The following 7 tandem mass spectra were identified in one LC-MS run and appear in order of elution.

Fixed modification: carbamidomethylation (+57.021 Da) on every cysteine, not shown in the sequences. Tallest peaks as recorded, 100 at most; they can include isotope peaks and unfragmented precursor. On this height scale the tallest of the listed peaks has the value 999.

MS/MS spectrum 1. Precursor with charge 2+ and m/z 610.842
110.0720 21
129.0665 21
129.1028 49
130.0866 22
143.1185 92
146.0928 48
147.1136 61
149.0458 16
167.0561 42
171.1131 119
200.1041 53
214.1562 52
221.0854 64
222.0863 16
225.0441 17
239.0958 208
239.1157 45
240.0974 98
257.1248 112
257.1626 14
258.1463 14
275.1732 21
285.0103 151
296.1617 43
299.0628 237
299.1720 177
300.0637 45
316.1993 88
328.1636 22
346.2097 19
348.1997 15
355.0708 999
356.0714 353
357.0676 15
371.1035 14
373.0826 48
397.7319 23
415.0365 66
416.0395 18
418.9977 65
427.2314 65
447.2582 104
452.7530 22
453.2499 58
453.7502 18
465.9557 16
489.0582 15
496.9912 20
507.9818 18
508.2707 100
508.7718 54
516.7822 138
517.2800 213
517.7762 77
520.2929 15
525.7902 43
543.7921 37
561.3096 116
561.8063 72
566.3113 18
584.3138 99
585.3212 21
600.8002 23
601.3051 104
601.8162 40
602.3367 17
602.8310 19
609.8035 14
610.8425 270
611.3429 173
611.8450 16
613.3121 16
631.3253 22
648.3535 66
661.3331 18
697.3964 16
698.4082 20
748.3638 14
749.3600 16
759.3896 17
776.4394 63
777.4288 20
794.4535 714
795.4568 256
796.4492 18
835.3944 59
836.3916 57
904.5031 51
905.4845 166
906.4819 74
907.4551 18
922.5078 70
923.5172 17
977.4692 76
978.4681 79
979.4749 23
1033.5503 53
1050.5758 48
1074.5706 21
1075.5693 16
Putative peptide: VAQQPLHTAQK
Certainty: firm, 99%
Lower-ranked matches: -
Chemical formula: C53H89N17O16
Organism: Homo sapiens
Neutral mass: 1219.669 Da
Stretches of unproven order: none
Fragment matches:
- 147.1136: y1
- 275.1732: y2
- 346.2097: y3
- 447.2582: y4
- 584.3138: y5
- 697.3964: y6
- 794.4535: y7
- 397.7319: y7++
- 922.5078: y8
- 1050.5758: y9
- 525.7902: y9++
- 561.3096: y10++
- 171.1131: b2
- 299.1720: b3
- 427.2314: b4
- 1074.5706: b10
- 129.1028: y1-H2O
- 130.0866: y1-NH3
- 257.1626: y2-H2O
- 258.1463: y2-NH3
- 566.3113: y5-H2O
- 776.4394: y7-H2O
- 777.4288: y7-NH3
- 904.5031: y8-H2O
- 905.4845: y8-NH3
- 452.7530: y8-H2O++
- 453.2499: y8-NH3++
- 1033.5503: y9-NH3
- 516.7822: y9-H2O++
- 517.2800: y9-NH3++
- 143.1185: a2
- 602.3367: parent-NH3++
- 610.8425: parent++
- 200.1041: AQ internal
- 239.1157: HT internal
- 257.1248: QQ internal
- 328.1636: AQQ internal
- 520.2929: PLHTA internal
- 110.0720: Imm-H
- 453.7502: y8-NH3++ iso1
- 561.8063: y10++ iso1
- 585.3212: y5 iso1
- 611.3429: parent++ iso1
- 611.8450: parent++ iso2
- 795.4568: y7 iso1
- 906.4819: y8-NH3 iso1
- 923.5172: y8 iso1
- 1075.5693: b10 iso1

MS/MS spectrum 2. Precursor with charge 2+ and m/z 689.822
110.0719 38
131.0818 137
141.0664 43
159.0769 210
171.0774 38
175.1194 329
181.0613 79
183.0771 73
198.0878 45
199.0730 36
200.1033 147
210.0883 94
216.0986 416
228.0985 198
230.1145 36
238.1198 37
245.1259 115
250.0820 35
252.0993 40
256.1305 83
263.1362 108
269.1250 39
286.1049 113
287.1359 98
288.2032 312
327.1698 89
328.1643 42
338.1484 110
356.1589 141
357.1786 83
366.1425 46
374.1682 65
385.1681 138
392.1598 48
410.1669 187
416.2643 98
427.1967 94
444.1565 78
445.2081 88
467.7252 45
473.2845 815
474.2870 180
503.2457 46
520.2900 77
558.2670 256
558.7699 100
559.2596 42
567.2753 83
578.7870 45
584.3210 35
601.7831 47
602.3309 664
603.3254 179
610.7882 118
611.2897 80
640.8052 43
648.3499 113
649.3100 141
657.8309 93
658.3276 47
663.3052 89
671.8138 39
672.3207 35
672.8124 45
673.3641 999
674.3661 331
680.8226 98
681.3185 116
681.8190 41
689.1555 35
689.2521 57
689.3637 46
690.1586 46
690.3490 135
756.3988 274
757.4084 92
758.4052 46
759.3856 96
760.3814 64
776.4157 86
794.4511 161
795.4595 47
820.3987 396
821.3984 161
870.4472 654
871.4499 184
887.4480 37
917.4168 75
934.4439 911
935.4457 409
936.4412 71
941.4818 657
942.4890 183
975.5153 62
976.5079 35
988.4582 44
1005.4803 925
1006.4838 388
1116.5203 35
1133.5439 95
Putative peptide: GTSQANM(+15.99)AEGQLR
Certainty: firm, 99%
Lower-ranked matches: -
Chemical formula: C53H91N19O22S
Organism: Homo sapiens
Neutral mass: 1377.629 Da
Stretches of unproven order: G1-T2
Fragment matches:
- 175.1194: y1
- 288.2032: y2
- 416.2643: y3
- 473.2845: y4
- 602.3309: y5
- 673.3641: y6
- 820.3987: y7
- 934.4439: y8
- 467.7252: y8++
- 1005.4803: y9
- 503.2457: y9++
- 1133.5439: y10
- 567.2753: y10++
- 610.7882: y11++
- 159.0769: b2
- 374.1682: b4
- 445.2081: b5
- 584.3210: y5-H2O
- 756.3988: y7-CH4SO
- 870.4472: y8-CH4SO
- 917.4168: y8-NH3
- 941.4818: y9-CH4SO
- 988.4582: y9-NH3
- 1116.5203: y10-NH3
- 558.2670: y10-H2O++
- 578.7870: y11-CH4SO++
- 601.7831: y11-H2O++
- 141.0664: b2-H2O
- 228.0985: b3-H2O
- 356.1589: b4-H2O
- 427.1967: b5-H2O
- 131.0818: a2
- 680.8226: parent-H2O++
- 681.3185: parent-NH3++
- 198.0878: SQ-H2O internal
- 200.1033: QA internal
- 216.0986: SQ internal
- 269.1250: SQA-H2O internal
- 287.1359: SQA internal
- 474.2870: y4 iso1
- 558.7699: y10-H2O++ iso1
- 611.2897: y11++ iso1
- 674.3661: y6 iso1
- 681.8190: parent-NH3++ iso1
- 757.4084: y7-CH4SO iso1
- 758.4052: y7-CH4SO iso2
- 821.3984: y7 iso1
- 871.4499: y8-CH4SO iso1
- 935.4457: y8 iso1
- 936.4412: y8 iso2
- 942.4890: y9-CH4SO iso1
- 1006.4838: y9 iso1

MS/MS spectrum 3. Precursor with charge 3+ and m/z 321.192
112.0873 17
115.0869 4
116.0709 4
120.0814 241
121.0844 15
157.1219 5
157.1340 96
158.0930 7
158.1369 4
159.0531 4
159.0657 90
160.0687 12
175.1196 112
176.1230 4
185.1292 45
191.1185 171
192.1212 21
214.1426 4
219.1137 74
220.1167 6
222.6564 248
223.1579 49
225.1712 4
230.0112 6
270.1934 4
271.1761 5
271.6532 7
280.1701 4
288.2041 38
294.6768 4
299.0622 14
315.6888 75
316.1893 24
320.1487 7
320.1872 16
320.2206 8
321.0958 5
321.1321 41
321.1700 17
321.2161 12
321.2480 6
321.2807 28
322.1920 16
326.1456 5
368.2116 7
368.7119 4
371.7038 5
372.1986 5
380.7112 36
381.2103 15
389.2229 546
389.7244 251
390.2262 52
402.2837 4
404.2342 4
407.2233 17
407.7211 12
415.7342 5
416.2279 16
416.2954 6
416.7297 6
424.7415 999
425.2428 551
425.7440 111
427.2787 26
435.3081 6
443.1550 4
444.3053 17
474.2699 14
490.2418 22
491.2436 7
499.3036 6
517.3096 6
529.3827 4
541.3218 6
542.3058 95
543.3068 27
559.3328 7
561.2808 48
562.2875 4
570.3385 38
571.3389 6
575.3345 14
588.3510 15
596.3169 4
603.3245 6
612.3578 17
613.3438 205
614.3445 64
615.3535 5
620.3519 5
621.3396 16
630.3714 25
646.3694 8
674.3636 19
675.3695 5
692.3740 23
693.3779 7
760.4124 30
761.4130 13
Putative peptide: IAFADRLR
Certainty: firm, 99%
Lower-ranked matches: -
Chemical formula: C43H72N14O11
Organism: Homo sapiens
Neutral mass: 960.554 Da
Stretches of unproven order: none
Fragment matches:
- 175.1196: y1
- 288.2041: y2
- 444.3053: y3
- 222.6564: y3++
- 559.3328: y4
- 280.1701: y4++
- 630.3714: y5
- 315.6888: y5++
- 389.2229: y6++
- 424.7415: y7++
- 185.1292: b2
- 674.3636: b6
- 158.0930: y1-NH3
- 270.1934: y2-H2O
- 271.1761: y2-NH3
- 427.2787: y3-NH3
- 214.1426: y3-NH3++
- 541.3218: y4-H2O
- 542.3058: y4-NH3
- 271.6532: y4-NH3++
- 612.3578: y5-H2O
- 613.3438: y5-NH3
- 760.4124: y6-NH3
- 380.7112: y6-NH3++
- 415.7342: y7-H2O++
- 416.2279: y7-NH3++
- 157.1340: a2
- 646.3694: a6
- 191.1185: AF-CO internal
- 219.1137: AF internal
- 490.2418: FADR internal
- 112.0873: Imm-R-NH3
- 120.0814: Imm-F
- 121.0844: Imm-F iso1
- 158.1369: a2 iso1
- 176.1230: y1 iso1
- 192.1212: AF-CO internal iso1
- 220.1167: AF internal iso1
- 223.1579: y3++ iso1
- 316.1893: y5++ iso1
- 381.2103: y6-NH3++ iso1
- 389.7244: y6++ iso1
- 390.2262: y6++ iso2
- 416.7297: y7-NH3++ iso1
- 425.2428: y7++ iso1
- 425.7440: y7++ iso2
- 491.2436: FADR internal iso1
- 543.3068: y4-NH3 iso1
- 614.3445: y5-NH3 iso1
- 615.3535: y5-NH3 iso2
- 675.3695: b6 iso1
- 761.4130: y6-NH3 iso1

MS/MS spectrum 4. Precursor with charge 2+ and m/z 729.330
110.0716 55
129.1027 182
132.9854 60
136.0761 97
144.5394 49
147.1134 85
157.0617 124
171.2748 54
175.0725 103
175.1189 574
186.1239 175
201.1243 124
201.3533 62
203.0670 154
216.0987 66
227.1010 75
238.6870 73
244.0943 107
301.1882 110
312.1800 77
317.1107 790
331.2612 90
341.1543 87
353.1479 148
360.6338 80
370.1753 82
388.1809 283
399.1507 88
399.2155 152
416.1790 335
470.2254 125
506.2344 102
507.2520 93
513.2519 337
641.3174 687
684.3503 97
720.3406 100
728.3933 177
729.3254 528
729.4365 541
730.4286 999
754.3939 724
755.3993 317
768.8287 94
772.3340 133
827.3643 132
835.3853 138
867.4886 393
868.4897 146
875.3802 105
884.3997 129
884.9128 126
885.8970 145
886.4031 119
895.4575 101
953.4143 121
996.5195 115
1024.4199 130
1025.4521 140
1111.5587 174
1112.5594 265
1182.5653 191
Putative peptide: N(+0.98)CADELLQNSHR
Certainty: firm, 98%
Lower-ranked matches: -
Chemical formula: C57H92N20O23S
Organism: Homo sapiens
Neutral mass: 1456.645 Da
Stretches of unproven order: N1-C2
Fragment matches:
- 175.1189: y1
- 312.1800: y2
- 399.2155: y3
- 513.2519: y4
- 641.3174: y5
- 754.3939: y6
- 867.4886: y7
- 996.5195: y8
- 1111.5587: y9
- 1182.5653: y10
- 729.3254: parent++
- 110.0716: Imm-H
- 755.3993: y6 iso1
- 868.4897: y7 iso1

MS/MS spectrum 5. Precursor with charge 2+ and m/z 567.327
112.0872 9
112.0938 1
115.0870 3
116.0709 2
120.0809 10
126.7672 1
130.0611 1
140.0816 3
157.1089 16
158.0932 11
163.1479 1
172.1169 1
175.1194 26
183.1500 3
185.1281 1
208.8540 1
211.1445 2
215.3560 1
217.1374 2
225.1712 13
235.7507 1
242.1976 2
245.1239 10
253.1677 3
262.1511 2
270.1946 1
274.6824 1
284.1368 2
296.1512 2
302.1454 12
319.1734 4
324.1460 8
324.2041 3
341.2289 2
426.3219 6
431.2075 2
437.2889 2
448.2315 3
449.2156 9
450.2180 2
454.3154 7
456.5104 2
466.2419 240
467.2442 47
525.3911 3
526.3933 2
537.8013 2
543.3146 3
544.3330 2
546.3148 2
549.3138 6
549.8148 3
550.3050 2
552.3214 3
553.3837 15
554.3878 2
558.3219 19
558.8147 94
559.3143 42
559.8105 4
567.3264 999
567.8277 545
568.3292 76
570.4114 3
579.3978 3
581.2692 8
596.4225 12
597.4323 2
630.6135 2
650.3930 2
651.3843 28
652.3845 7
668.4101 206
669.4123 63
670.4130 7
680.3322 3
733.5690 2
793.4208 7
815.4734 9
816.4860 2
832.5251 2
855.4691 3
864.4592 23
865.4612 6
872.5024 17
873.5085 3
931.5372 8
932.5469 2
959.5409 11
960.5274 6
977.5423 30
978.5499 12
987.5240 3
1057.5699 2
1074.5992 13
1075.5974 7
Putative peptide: RLALVDFGSR
Certainty: firm, 99%
Lower-ranked matches: -
Chemical formula: C50H84N16O14
Organism: Homo sapiens
Neutral mass: 1132.639 Da
Stretches of unproven order: none
Fragment matches:
- 175.1194: y1
- 262.1511: y2
- 319.1734: y3
- 466.2419: y4
- 581.2692: y5
- 680.3322: y6
- 793.4208: y7
- 864.4592: y8
- 977.5423: y9
- 270.1946: b2
- 341.2289: b3
- 454.3154: b4
- 553.3837: b5
- 668.4101: b6
- 815.4734: b7
- 872.5024: b8
- 959.5409: b9
- 157.1089: y1-H2O
- 158.0932: y1-NH3
- 245.1239: y2-NH3
- 302.1454: y3-NH3
- 448.2315: y4-H2O
- 449.2156: y4-NH3
- 253.1677: b2-NH3
- 324.2041: b3-NH3
- 437.2889: b4-NH3
- 651.3843: b6-NH3
- 855.4691: b8-NH3
- 242.1976: a2
- 426.3219: a4
- 525.3911: a5
- 931.5372: a9
- 558.3219: parent-H2O++
- 558.8147: parent-NH3++
- 567.3264: parent++
- 185.1281: LA internal
- 112.0872: Imm-R-NH3
- 120.0809: Imm-F
- 450.2180: y4-NH3 iso1
- 467.2442: y4 iso1
- 526.3933: a5 iso1
- 554.3878: b5 iso1
- 559.3143: parent-NH3++ iso1
- 567.8277: parent++ iso1
- 568.3292: parent++ iso2
- 652.3845: b6-NH3 iso1
- 669.4123: b6 iso1
- 670.4130: b6 iso2
- 865.4612: y8 iso1
- 873.5085: b8 iso1
- 932.5469: a9 iso1
- 978.5499: y9 iso1

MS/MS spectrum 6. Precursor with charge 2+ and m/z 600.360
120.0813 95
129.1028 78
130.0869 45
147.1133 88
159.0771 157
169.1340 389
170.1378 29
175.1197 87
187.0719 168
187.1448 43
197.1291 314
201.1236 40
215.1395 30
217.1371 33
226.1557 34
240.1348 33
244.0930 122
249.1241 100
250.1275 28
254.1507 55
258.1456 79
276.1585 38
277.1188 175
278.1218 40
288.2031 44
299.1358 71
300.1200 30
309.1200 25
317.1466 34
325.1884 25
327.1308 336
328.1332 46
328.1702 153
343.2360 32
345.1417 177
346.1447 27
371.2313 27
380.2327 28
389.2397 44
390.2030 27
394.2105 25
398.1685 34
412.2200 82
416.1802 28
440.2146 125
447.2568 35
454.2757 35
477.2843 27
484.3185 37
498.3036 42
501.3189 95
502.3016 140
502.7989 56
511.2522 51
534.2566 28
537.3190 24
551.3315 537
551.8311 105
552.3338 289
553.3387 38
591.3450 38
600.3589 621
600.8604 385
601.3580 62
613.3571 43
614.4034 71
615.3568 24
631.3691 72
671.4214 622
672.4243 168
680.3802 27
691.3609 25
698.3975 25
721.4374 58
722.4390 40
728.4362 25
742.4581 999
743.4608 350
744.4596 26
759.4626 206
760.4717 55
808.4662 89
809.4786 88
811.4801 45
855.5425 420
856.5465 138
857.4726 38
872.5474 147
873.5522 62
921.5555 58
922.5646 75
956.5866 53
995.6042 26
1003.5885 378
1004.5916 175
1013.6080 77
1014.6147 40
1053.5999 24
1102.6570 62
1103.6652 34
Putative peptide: PVMIKEILEK
Certainty: firm, 99%
Lower-ranked matches: -
Chemical formula: C55H98N12O15S
Organism: Homo sapiens
Neutral mass: 1198.705 Da
Stretches of unproven order: none
Fragment matches:
- 147.1133: y1
- 276.1585: y2
- 389.2397: y3
- 631.3691: y5
- 759.4626: y6
- 380.2327: y6++
- 872.5474: y7
- 1003.5885: y8
- 502.3016: y8++
- 1102.6570: y9
- 197.1291: b2
- 328.1702: b3
- 698.3975: b6
- 811.4801: b7
- 1053.5999: b9
- 129.1028: y1-H2O
- 130.0869: y1-NH3
- 258.1456: y2-H2O
- 371.2313: y3-H2O
- 484.3185: y4-H2O
- 613.3571: y5-H2O
- 551.3315: b5-H2O
- 680.3802: b6-H2O
- 454.2757: b8-NH3++
- 169.1340: a2
- 591.3450: parent-H2O++
- 600.3589: parent++
- 170.1378: a2 iso1
- 502.7989: y8++ iso1
- 552.3338: b5-H2O iso1
- 553.3387: b5-H2O iso2
- 600.8604: parent++ iso1
- 601.3580: parent++ iso2
- 760.4717: y6 iso1
- 873.5522: y7 iso1
- 1004.5916: y8 iso1
- 1103.6652: y9 iso1

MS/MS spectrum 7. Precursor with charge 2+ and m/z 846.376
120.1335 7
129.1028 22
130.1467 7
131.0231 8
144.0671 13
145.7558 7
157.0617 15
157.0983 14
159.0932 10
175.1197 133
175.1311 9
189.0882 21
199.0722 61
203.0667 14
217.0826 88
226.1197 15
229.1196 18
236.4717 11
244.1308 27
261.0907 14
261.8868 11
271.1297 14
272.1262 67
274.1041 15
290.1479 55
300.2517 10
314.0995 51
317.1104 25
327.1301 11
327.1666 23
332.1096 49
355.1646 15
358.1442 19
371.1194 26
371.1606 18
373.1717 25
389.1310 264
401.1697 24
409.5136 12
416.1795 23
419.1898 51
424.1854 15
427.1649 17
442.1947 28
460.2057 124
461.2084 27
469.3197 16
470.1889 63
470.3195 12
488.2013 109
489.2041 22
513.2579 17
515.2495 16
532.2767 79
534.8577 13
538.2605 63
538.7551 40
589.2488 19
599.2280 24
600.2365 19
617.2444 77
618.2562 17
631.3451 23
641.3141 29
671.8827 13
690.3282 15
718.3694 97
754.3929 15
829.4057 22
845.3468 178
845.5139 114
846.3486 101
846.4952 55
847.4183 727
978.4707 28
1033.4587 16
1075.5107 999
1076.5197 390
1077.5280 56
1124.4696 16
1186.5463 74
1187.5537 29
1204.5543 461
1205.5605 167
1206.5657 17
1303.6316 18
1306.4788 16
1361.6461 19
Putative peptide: DTDGVEPMESVLEDR
Certainty: firm, 99%
Lower-ranked matches: -
Chemical formula: C68H110N18O30S
Organism: Homo sapiens
Neutral mass: 1690.737 Da
Stretches of unproven order: D1-T2, M8-E9
Fragment matches:
- 175.1197: y1
- 290.1479: y2
- 419.1898: y3
- 532.2767: y4
- 631.3451: y5
- 718.3694: y6
- 978.4707: y8
- 1075.5107: y9
- 538.2605: y9++
- 1204.5543: y10
- 1303.6316: y11
- 217.0826: b2
- 332.1096: b3
- 389.1310: b4
- 488.2013: b5
- 617.2444: b6
- 515.2495: y4-NH3
- 829.4057: y7-H2O
- 1186.5463: y10-H2O
- 199.0722: b2-H2O
- 314.0995: b3-H2O
- 371.1194: b4-H2O
- 470.1889: b5-H2O
- 599.2280: b6-H2O
- 189.0882: a2
- 460.2057: a5
- 589.2488: a6
- 129.1028: GV-CO internal
- 157.0983: GV internal
- 229.1196: VE internal
- 261.0907: ME internal
- 272.1262: DGV internal
- 274.1041: TDG internal
- 358.1442: EPM internal
- 373.1717: TDGV internal
- 401.1697: DGVE internal
- 461.2084: a5 iso1
- 489.2041: b5 iso1
- 600.2365: b6-H2O iso1
- 1076.5197: y9 iso1
- 1077.5280: y9 iso2
- 1187.5537: y10-H2O iso1
- 1205.5605: y10 iso1
- 1206.5657: y10 iso2

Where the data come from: The sample was obtained from Homo sapiens. Ions fragmented via HCD.